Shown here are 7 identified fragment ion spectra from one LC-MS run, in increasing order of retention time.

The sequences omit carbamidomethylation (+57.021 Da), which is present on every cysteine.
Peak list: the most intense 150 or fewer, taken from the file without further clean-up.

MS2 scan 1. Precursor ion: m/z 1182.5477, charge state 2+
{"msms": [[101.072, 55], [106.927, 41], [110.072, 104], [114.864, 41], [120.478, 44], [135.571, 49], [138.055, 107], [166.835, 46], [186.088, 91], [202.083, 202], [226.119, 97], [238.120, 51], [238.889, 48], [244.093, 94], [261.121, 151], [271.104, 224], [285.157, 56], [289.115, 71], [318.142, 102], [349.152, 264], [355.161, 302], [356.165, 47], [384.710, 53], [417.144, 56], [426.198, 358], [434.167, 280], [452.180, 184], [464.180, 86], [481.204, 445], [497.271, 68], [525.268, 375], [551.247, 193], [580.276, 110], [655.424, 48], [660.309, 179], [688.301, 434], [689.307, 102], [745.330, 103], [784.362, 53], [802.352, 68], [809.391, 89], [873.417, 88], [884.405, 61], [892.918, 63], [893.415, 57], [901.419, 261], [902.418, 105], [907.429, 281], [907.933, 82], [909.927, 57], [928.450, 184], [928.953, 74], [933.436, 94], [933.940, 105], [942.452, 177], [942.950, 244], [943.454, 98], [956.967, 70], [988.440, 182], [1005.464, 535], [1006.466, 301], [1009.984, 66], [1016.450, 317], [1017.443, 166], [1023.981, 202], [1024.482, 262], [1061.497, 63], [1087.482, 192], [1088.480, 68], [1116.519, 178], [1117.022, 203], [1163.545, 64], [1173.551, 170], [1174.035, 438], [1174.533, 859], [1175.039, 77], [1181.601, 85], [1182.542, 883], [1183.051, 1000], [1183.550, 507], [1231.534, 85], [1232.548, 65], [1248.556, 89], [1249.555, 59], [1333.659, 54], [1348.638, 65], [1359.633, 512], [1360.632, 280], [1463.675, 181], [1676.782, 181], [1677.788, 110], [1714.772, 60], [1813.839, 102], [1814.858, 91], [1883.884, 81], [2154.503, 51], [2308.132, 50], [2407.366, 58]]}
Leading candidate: NSSYVHGGVDASGKPQEAVYGQN [99%]
Bond coverage: 18 of 22; Protein: Ras GTPase-activating protein-binding protein 2 (G3BP2, Q9UN86); Residues: 37-59; Measured neutral mass: 2363.081 Da
Ions assigned:
101.072  Imm-Q
110.072  Imm-H
186.088  internal GQ
202.083  b2
226.119  internal PQ
244.093  y2-NH3
261.121  y2
271.104  b3-H2O
289.115  b3
318.142  y3
349.152  internal YGQ
355.161  internal PQE
356.165  internal PQE M+1
426.198  internal PQEA
434.167  b4-H2O
452.180  b4
464.180  y4-NH3
481.204  y4
525.268  internal PQEAV
551.247  b5
580.276  y5
660.309  a6
688.301  b6
689.307  b6 M+1
745.330  b7
784.362  b16-NH3++
802.352  b8
884.405  b9-NH3
892.918  b18++
893.415  b18++ M+1
901.419  b9
902.418  b9 M+1
907.429  y18++
907.933  y18++ M+1
933.436  b19-H2O++
933.940  b19-H2O++ M+1
942.452  b19++
942.950  b19++ M+1
943.454  b19++ M+2
956.967  y19++
988.440  y9-NH3
1005.464  y9
1006.466  y9 M+1
1016.450  b10
1023.981  b20++
1024.482  b20++ M+1
1087.482  b11
1088.480  b11 M+1
1116.519  b22++
1117.022  b22++ M+1
1173.551  p-H2O++
1174.035  p-NH3++
1174.533  b12
1182.542  p++
1183.051  p++ M+1
1183.550  p++ M+2
1231.534  b13
1232.548  b13 M+1
1348.638  y13
1359.633  b14
1360.632  b14 M+1
1463.675  y14
1676.782  y17
1677.788  y17 M+1
1813.839  y18
1883.884  b19

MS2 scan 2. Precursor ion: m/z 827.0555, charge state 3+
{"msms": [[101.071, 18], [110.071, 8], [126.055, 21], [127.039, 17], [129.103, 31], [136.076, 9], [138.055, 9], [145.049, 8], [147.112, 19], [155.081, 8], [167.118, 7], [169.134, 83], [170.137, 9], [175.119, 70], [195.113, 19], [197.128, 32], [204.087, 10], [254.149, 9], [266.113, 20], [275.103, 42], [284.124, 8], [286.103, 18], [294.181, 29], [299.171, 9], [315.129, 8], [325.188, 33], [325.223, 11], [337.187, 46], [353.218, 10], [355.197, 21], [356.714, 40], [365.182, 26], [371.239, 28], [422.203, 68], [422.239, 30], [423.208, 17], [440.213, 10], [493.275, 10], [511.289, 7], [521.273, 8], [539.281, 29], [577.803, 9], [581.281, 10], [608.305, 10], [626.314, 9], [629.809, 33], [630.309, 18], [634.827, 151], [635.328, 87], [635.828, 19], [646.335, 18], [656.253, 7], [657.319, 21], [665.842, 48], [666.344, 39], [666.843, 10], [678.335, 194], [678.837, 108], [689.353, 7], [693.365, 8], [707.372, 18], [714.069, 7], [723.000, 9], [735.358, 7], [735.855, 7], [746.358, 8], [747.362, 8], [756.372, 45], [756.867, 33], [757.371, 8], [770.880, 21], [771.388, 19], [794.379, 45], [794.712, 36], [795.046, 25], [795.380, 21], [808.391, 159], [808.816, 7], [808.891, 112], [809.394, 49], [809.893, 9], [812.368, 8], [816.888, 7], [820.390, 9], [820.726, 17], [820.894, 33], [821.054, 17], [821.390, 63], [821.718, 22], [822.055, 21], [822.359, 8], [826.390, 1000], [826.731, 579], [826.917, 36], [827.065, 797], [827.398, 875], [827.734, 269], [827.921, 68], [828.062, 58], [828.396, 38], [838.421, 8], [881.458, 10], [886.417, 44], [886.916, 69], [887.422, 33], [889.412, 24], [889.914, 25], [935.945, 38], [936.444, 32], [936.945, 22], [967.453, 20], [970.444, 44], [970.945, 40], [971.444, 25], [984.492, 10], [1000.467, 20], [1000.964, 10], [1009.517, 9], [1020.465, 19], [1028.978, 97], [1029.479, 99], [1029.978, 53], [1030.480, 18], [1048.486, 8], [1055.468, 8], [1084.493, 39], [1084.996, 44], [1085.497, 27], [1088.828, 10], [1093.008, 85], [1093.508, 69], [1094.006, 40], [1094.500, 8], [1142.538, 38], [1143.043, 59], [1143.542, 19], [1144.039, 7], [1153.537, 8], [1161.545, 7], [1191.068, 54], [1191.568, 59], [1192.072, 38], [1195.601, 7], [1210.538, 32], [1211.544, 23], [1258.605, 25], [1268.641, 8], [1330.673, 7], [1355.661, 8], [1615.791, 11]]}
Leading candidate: PPVQGEVMEGADNQGAGEQGRPVR picked at isotope +1 [90%]
Bond coverage: 14 of 23; Protein: Y-box-binding protein 1 (YBX1, P67809); Residues: 211-234; Measured neutral mass: 2478.145 Da (M+1 peak)
Ions assigned:
101.071  Imm-Q
167.118  a2
169.134  internal PV-CO
170.137  internal PV-CO M+1
175.119  y1
195.113  b2
197.128  internal PV
294.181  b3
315.129  internal QGE
325.188  internal PVQ
356.714  y6++
371.239  y3
422.239  b4
577.803  y11++
608.305  b6
626.314  y12-NH3++
634.827  y12++
635.328  y12++ M+1
635.828  y12++ M+2
707.372  b7
756.372  y15++
794.379  y23+++
794.712  y23+++ M+1
795.046  y23+++ M+2
795.380  y23+++ M+3
812.368  y16-NH3++
820.726  p-H2O+++
820.894  y16++
821.054  p-H2O+++ M+1
821.390  b8-NH3
826.731  p+++
827.065  p+++ M+1
827.398  p+++ M+2
827.734  p+++ M+3
838.421  b8
881.458  y8-NH3
886.417  y17++
886.916  y17++ M+1
887.422  y17++ M+2
935.945  y18++
936.444  y18++ M+1
936.945  y18++ M+2
967.453  b9
1000.467  y19++
1000.964  y19++ M+1
1009.517  y10-NH3
1020.465  y20-NH3++
1028.978  y20++
1029.479  y20++ M+1
1029.978  y20++ M+2
1030.480  y20++ M+3
1084.493  y21-NH3++
1084.996  y21-NH3++ M+1
1085.497  y21-NH3++ M+2
1093.008  y21++
1093.508  y21++ M+1
1094.006  y21++ M+2
1094.500  y21++ M+3
1142.538  y22++
1143.043  y22++ M+1
1143.542  y22++ M+2
1144.039  y22++ M+3
1191.068  y23++
1191.568  y23++ M+1
1192.072  y23++ M+2
1210.538  b12
1211.544  b12 M+1
1268.641  y12

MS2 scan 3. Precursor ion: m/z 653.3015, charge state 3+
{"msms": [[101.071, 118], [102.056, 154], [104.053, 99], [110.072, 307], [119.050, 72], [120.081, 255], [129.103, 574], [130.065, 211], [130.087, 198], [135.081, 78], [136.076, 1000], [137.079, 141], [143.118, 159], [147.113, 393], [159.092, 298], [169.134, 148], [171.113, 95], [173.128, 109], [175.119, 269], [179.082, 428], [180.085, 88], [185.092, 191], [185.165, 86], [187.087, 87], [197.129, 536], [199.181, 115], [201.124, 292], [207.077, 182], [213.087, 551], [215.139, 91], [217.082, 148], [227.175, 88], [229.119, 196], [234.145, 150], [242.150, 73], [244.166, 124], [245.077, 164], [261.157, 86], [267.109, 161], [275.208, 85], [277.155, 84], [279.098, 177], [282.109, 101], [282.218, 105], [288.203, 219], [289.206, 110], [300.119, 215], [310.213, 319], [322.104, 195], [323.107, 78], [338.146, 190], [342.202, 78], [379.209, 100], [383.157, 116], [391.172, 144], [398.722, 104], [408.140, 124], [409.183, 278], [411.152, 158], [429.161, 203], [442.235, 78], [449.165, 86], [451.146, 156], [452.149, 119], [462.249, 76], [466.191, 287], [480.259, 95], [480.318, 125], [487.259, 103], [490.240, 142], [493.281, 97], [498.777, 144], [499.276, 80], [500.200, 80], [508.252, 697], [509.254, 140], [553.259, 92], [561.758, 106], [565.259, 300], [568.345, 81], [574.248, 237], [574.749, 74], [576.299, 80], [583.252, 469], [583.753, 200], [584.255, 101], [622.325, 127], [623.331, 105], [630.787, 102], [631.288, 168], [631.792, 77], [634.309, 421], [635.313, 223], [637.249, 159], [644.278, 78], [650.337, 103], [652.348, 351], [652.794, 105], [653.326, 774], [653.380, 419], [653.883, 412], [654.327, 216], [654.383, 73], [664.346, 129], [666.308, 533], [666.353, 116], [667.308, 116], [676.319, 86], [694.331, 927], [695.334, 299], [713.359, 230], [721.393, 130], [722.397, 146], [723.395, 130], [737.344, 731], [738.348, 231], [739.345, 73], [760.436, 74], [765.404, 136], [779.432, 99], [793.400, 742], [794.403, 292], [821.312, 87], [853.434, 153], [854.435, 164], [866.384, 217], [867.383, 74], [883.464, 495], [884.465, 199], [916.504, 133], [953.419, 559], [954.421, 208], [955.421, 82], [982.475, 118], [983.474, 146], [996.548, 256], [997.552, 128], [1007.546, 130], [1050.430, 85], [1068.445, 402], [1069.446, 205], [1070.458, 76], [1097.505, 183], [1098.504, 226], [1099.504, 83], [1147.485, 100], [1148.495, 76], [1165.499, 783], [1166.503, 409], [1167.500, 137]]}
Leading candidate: EHAAVWVPDSEATVCMR [99%]
Bond coverage: 14 of 16; Protein: Pleckstrin homology domain-containing family F member 2 (PLEKHF2, Q9H8W4); Residues: 144-160; Measured neutral mass: 1956.883 Da
Ions assigned:
102.056  a1
104.053  Imm-M
110.072  Imm-H
159.092  Imm-W
175.119  y1
242.150  internal AAV
267.109  b2
282.109  internal PDS-H2O
300.119  internal PDS
338.146  b3
379.209  internal HAAV
391.172  b4-H2O
409.183  b4
429.161  internal PDSE
449.165  y3-NH3
466.191  y3
480.259  a5
490.240  b5-H2O
500.200  internal PDSEA
508.252  b5
509.254  b5 M+1
565.259  y4
574.248  y10-H2O++
574.749  y10-H2O++ M+1
583.252  y10++
583.753  y10++ M+1
584.255  y10++ M+2
666.308  y5
667.308  y5 M+1
676.319  b6-H2O
694.331  b6
695.334  b6 M+1
737.344  y6
738.348  y6 M+1
739.345  y6 M+2
765.404  a7
793.400  b7
794.403  b7 M+1
866.384  y7
867.383  y7 M+1
953.419  y8
954.421  y8 M+1
955.421  y8 M+2
1050.430  y9-H2O
1068.445  y9
1069.446  y9 M+1
1070.458  y9 M+2
1147.485  y10-H2O
1148.495  y10-H2O M+1
1165.499  y10
1166.503  y10 M+1
1167.500  y10 M+2

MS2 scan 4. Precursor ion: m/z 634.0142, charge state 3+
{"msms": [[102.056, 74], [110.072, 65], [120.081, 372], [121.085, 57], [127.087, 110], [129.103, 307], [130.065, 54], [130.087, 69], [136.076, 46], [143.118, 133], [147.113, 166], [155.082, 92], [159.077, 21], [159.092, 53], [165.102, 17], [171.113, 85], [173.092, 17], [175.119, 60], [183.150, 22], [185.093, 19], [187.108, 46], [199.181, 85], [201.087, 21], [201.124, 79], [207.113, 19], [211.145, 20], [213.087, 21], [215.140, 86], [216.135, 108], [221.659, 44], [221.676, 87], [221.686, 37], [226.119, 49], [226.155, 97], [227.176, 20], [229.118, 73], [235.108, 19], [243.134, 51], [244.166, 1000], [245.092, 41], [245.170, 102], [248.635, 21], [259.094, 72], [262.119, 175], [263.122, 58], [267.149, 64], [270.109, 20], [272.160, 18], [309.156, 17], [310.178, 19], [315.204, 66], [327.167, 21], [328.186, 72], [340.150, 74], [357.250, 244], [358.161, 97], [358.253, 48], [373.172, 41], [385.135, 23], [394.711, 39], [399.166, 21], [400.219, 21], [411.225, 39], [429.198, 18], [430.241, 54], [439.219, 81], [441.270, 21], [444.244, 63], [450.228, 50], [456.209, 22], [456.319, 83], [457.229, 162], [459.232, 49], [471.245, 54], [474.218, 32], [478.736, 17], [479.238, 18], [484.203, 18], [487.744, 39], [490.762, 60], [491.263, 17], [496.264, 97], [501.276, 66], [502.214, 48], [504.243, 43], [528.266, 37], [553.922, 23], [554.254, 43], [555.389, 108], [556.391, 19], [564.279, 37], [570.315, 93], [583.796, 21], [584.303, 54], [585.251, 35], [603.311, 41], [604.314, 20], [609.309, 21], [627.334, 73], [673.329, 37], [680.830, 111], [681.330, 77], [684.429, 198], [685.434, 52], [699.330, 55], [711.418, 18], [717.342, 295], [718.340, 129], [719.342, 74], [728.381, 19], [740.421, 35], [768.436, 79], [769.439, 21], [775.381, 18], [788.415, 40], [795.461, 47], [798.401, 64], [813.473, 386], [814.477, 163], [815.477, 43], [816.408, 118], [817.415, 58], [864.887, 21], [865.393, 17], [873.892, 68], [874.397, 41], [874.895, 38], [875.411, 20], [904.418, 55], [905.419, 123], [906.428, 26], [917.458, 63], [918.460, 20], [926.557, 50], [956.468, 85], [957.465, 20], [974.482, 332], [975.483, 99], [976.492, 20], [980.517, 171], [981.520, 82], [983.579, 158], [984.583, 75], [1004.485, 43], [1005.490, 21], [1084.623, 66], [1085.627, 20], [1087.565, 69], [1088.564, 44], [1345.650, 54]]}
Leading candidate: SKVEGTDVTGIEEVVIPK [99%]
Bond coverage: 14 of 17; Protein: Small ribosomal subunit protein mS39 (PTCD3, Q96EY7); Residues: 44-61; Measured neutral mass: 1899.021 Da
Ions assigned:
102.056  Imm-E
129.103  y1-H2O
130.087  y1-NH3
143.118  internal GI-CO
147.113  y1
159.077  internal GT
171.113  internal GI
183.150  internal IP-CO
201.124  internal VT
211.145  internal IP
215.140  internal IE-CO
216.135  b2
226.155  y2-H2O
229.118  internal VE
243.134  internal IE
244.166  y2
245.170  y2 M+1
259.094  internal EE
272.160  internal TGI
310.178  internal EVV-H2O
315.204  b3
328.186  internal EVV
340.150  internal EEV-H2O
357.250  y3
358.161  internal EEV
358.253  y3 M+1
373.172  internal GTDV
429.198  internal GIEE
441.270  internal EVVI
444.244  b4
450.228  b9-H2O++
456.319  y4
457.229  internal EEVV
459.232  b9++
471.245  internal IEEV
478.736  b10-H2O++
479.238  b10-H2O++ M+1
487.744  b10++
555.389  y5
556.391  y5 M+1
584.303  b6-H2O
673.329  b13++
684.429  y6
685.434  y6 M+1
699.330  b7-H2O
717.342  b7
718.340  b7 M+1
719.342  b7 M+2
788.415  a8
795.461  y7-H2O
798.401  b8-H2O
813.473  y7
814.477  y7 M+1
815.477  y7 M+2
816.408  b8
817.415  b8 M+1
917.458  b9
918.460  b9 M+1
926.557  y8
956.468  b10-H2O
957.465  b10-H2O M+1
974.482  b10
975.483  b10 M+1
976.492  b10 M+2
983.579  y9
984.583  y9 M+1
1084.623  y10
1085.627  y10 M+1
1087.565  b11
1088.564  b11 M+1
1345.650  b13

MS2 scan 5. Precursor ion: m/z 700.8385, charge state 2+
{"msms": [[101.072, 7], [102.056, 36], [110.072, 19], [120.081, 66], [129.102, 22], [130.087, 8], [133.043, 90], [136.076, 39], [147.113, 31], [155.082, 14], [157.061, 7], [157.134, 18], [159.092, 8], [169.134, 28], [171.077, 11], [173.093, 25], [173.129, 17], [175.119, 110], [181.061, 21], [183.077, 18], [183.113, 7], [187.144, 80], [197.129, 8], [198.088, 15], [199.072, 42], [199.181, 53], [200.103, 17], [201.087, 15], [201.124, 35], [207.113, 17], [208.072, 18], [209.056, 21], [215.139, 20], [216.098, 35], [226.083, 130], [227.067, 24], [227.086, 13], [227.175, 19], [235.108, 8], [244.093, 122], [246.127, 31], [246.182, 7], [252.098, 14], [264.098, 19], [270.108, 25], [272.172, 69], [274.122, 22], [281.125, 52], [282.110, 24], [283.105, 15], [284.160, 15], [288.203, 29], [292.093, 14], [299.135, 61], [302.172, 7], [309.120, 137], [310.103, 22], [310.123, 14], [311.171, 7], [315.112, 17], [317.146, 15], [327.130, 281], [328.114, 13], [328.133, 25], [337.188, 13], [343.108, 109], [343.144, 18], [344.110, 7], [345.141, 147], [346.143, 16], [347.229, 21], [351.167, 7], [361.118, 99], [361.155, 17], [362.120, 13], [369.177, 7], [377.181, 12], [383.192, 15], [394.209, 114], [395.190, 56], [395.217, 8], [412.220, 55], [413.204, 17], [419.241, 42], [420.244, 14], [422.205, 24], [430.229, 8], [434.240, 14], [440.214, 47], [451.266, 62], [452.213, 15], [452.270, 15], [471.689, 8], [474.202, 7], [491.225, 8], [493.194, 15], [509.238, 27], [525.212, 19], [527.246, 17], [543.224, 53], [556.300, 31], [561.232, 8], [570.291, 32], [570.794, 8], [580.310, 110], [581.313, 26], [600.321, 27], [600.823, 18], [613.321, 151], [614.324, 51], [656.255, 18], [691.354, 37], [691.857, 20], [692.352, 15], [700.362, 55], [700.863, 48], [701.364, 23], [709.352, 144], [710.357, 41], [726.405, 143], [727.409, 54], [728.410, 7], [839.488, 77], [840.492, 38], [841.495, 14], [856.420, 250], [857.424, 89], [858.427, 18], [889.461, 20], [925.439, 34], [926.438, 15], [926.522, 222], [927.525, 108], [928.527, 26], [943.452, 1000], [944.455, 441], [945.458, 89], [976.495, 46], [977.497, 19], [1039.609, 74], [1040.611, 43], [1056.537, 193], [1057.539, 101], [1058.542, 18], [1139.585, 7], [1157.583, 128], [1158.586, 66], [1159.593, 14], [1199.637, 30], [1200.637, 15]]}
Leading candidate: ENTISFEEYIR [99%]
Bond coverage: 9 of 10; Protein: Transcriptional regulator QRICH1 (QRICH1, Q2TAL8); Residues: 6-16; Measured neutral mass: 1399.662 Da
Ions assigned:
102.056  a1
120.081  Imm-F
136.076  Imm-Y
173.129  internal IS-CO
175.119  y1
183.113  internal IS-H2O
187.144  internal TI-CO
197.129  internal TI-H2O
201.124  internal IS
207.113  internal SF-CO
215.139  internal TI
216.098  a2
226.083  b2-H2O
227.067  b2-NH3
227.086  b2-H2O M+1
235.108  internal SF
244.093  b2
284.160  internal TIS-H2O
288.203  y2
302.172  internal TIS
317.146  a3
327.130  b3-H2O
328.114  b3-NH3
328.133  b3-H2O M+1
345.141  b3
346.143  b3 M+1
434.240  y3-NH3
440.214  b4-H2O
451.266  y3
452.270  y3 M+1
493.194  internal SFEE
527.246  b5-H2O
570.291  y9-H2O++
570.794  y9-H2O++ M+1
580.310  y4
581.313  y4 M+1
709.352  y5
710.357  y5 M+1
856.420  y6
857.424  y6 M+1
858.427  y6 M+2
925.439  y7-H2O
926.438  y7-H2O M+1
943.452  y7
944.455  y7 M+1
945.458  y7 M+2
1056.537  y8
1057.539  y8 M+1
1058.542  y8 M+2
1157.583  y9
1158.586  y9 M+1
1159.593  y9 M+2

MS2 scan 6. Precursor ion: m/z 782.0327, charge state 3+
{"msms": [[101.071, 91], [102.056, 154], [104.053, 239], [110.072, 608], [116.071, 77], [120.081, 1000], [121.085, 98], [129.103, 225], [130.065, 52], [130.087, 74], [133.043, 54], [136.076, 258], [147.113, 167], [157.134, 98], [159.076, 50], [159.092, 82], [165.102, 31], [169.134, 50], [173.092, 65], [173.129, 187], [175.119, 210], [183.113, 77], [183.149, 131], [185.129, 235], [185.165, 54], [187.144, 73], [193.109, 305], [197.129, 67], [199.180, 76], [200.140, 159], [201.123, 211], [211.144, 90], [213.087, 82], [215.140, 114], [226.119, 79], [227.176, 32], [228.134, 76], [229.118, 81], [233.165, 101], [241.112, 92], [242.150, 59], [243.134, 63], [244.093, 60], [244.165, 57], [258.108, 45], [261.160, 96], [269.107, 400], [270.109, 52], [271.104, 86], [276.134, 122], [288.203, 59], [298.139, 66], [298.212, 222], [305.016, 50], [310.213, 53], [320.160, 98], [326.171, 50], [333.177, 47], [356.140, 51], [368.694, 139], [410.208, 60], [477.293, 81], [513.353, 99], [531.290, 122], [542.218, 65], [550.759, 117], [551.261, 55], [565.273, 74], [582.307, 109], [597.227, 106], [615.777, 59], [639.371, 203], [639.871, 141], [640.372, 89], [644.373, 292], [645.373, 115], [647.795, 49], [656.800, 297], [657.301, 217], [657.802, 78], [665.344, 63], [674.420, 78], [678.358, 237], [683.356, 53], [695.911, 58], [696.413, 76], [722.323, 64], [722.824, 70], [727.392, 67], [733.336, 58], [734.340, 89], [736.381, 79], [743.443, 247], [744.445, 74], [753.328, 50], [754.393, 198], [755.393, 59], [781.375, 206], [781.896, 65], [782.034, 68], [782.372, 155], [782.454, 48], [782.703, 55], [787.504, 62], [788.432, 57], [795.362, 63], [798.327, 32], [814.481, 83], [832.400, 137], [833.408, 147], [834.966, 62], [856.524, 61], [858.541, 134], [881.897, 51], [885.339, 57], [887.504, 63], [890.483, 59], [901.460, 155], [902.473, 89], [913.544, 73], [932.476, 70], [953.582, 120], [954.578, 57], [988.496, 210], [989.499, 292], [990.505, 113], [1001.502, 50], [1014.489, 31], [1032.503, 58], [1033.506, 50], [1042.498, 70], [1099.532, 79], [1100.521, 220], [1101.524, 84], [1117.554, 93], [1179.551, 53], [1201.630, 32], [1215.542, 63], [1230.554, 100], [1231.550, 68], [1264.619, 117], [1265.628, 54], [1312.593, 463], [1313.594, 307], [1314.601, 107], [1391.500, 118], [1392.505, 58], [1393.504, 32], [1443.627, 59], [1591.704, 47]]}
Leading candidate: HMSLLTAFMPDSFLRPGGDHD [90%]
Bond coverage: 12 of 20; Protein: Dynactin subunit 1 (DCTN1, Q14203); Residues: 584-604; Measured neutral mass: 2343.076 Da
Ions assigned:
104.053  Imm-M
110.072  Imm-H
120.081  Imm-F
121.085  Imm-F M+1
241.112  a2
269.107  b2
270.109  b2 M+1
271.104  y2
320.160  internal TAF
333.177  b6-H2O++
356.140  b3
368.694  b7-H2O++
550.759  y10++
551.261  y10++ M+1
582.307  b5
597.227  y6
647.795  y12-H2O++
656.800  y12++
657.301  y12++ M+1
657.802  y12++ M+2
665.344  b6-H2O
683.356  b6
722.323  y13++
722.824  y13++ M+1
736.381  b7-H2O
753.328  y7
754.393  b7
755.393  b7 M+1
782.034  p+++
782.372  p+++ M+1
782.703  p+++ M+2
881.897  y16++
901.460  b8
1014.489  b9-H2O
1032.503  b9
1033.506  b9 M+1
1100.521  y10
1101.524  y10 M+1
1215.542  y11
1312.593  y12
1313.594  y12 M+1
1314.601  y12 M+2
1443.627  y13

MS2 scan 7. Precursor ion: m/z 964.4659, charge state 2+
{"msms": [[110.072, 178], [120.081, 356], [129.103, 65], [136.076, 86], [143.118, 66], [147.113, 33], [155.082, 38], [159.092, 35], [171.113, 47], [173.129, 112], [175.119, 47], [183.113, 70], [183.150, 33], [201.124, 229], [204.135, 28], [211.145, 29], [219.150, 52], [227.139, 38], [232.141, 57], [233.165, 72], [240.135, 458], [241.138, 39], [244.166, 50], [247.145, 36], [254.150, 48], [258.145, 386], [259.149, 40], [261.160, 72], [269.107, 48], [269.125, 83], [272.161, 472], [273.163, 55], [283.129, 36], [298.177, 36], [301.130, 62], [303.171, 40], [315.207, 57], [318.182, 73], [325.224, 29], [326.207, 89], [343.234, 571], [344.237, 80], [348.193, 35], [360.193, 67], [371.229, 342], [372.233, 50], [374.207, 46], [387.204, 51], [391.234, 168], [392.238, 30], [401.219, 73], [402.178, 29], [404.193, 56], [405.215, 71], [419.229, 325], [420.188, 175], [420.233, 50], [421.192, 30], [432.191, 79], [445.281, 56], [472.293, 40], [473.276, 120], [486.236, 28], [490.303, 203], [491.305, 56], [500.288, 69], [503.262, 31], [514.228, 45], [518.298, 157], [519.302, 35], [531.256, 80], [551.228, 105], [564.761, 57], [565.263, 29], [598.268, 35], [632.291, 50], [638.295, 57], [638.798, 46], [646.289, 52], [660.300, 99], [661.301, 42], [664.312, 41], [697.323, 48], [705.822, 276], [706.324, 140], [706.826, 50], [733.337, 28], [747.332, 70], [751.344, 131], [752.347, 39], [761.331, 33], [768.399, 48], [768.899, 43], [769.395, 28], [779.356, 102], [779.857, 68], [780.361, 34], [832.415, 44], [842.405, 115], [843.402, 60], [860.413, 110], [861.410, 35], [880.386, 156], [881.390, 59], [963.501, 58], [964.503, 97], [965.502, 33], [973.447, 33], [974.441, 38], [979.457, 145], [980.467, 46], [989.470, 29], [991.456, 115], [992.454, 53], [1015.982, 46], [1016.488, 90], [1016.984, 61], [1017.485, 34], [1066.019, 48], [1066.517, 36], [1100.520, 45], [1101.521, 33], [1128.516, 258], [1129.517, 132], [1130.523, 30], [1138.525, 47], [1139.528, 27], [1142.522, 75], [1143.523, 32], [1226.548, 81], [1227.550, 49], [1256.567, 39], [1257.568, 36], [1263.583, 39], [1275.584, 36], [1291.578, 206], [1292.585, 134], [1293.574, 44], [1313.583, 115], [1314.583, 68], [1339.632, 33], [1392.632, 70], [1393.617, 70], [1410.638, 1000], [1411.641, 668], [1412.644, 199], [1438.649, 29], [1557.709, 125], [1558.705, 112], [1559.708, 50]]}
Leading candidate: VTGLFPGNYVESIMHYT [99%]
Bond coverage: 14 of 16; Protein: Abl interactor 1 (ABI1, Q8IZP0); Residues: 491-507; Measured neutral mass: 1926.917 Da
Ions assigned:
110.072  Imm-H
120.081  Imm-F
136.076  Imm-Y
143.118  internal GL-CO
155.082  internal PG
171.113  internal GL
173.129  a2
183.113  b2-H2O
201.124  b2
233.165  internal LF-CO
240.135  b3-H2O
241.138  b3-H2O M+1
254.150  internal TGL-H2O
258.145  b3
259.149  b3 M+1
261.160  internal LF
269.107  internal MH
269.125  internal PGN
272.161  internal TGL
273.163  internal TGL M+1
283.129  y2
301.130  internal HY
318.182  internal GLF
343.234  a4
344.237  a4 M+1
371.229  b4
372.233  b4 M+1
402.178  y3-H2O
419.229  internal TGLF
420.188  y3
420.233  internal TGLF M+1
421.192  y3 M+1
432.191  internal PGNY
490.303  a5
491.305  a5 M+1
500.288  b5-H2O
518.298  b5
519.302  b5 M+1
531.256  internal PGNYV
551.228  y4
660.300  internal PGNYVE
661.301  internal PGNYVE M+1
664.312  y5
705.822  y12++
706.324  y12++ M+1
706.826  y12++ M+2
733.337  y6-H2O
751.344  y6
752.347  y6 M+1
768.399  b8-H2O
779.356  y13++
779.857  y13++ M+1
780.361  y13++ M+2
880.386  y7
881.390  y7 M+1
979.457  y8
980.467  y8 M+1
1142.522  y9
1143.523  y9 M+1
1256.567  y10
1257.568  y10 M+1
1313.583  y11
1314.583  y11 M+1
1392.632  y12-H2O
1393.617  y12-NH3
1410.638  y12
1411.641  y12 M+1
1412.644  y12 M+2
1557.709  y13
1558.705  y13 M+1
1559.708  y13 M+2

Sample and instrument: Taxon: Homo sapiens. Experimental condition: material: bladder tissue; method: LC-MS/MS, Q Exactive HF. The spectra were recorded with HCD fragmentation.